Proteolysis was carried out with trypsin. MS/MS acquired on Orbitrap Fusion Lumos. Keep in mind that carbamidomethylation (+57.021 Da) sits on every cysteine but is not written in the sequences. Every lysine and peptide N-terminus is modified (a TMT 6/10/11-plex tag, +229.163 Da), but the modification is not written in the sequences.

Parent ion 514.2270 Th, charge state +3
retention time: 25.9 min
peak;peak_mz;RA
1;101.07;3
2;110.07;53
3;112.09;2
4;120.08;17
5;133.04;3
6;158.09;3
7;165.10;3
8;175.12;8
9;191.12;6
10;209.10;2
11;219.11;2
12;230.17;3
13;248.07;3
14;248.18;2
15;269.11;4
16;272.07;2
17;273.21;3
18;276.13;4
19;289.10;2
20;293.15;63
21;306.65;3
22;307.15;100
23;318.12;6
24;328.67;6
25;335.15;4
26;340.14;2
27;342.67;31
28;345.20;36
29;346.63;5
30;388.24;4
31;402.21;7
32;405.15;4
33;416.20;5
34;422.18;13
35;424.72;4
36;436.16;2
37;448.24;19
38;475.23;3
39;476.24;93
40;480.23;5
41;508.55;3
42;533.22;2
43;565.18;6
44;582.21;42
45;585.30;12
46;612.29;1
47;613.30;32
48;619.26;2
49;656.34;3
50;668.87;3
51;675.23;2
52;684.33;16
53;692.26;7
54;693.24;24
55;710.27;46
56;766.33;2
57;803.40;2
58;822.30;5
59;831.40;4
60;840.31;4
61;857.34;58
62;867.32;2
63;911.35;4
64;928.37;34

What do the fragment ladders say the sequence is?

The precursor ion (m/z 514.2270, charge 3+) has a neutral mass of 1539.659 Da.

Take water plus a proton (19.018) as the start and read the y series from the C-terminus:
y1 175.12: +156.10 = R
y2 335.15: +160.03 = C(+57.02)
y3 422.18: +87.03 = S
y4 582.21: +160.03 = C(+57.02)
y5 710.27: +128.06 = Q
y6 857.34: +147.07 = F
y7 928.37: +71.03 = A
Step from the final y ion to the whole peptide (MH+): 612.30 = a gap (residues unknown)

Starting from a proton (1.007), the b series reads from the N-terminus:
b1 345.20: +344.19 = D with the terminal +229.16
b2 476.24: +131.04 = M
b3 613.30: +137.06 = H
b4 684.33: +71.03 = A
b5 831.40: +147.07 = F

The assignment is DMHAFQCSCR, and calculation gives its mass as 1539.658 Da.

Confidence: confident
Annotated peaks: 175.12 y1 | 335.15 y2 | 422.18 y3 | 582.21 y4 | 710.27 y5 | 857.34 y6 | 928.37 y7 | 533.22 y8++ | 345.20 b1 | 476.24 b2 | 613.30 b3 | 307.15 b3++ | 684.33 b4 | 342.67 b4++ | 831.40 b5 | 416.20 b5++ | 480.23 b6++ | 158.09 y1-NH3 | 318.12 y2-NH3 | 405.15 y3-NH3 | 565.18 y4-NH3 | 692.26 y5-H2O | 693.24 y5-NH3 | 346.63 y5-H2O++ | 840.31 y6-NH3 | 911.35 y7-NH3 | 448.24 a2 | 585.30 a3 | 656.34 a4 | 803.40 a5 | 508.55 prec-NH3+++ | 191.12 internal AF-CO | 209.10 internal HA | 219.11 internal AF | 248.07 internal CS | 269.11 internal MH | 276.13 internal FQ | 289.10 internal QC | 340.14 internal MHA | 436.16 internal FQC | 101.07 immonium Q | 110.07 immonium H | 112.09 immonium R-NH3 | 120.08 immonium F | 133.04 immonium C(cam) | 230.17 whole tag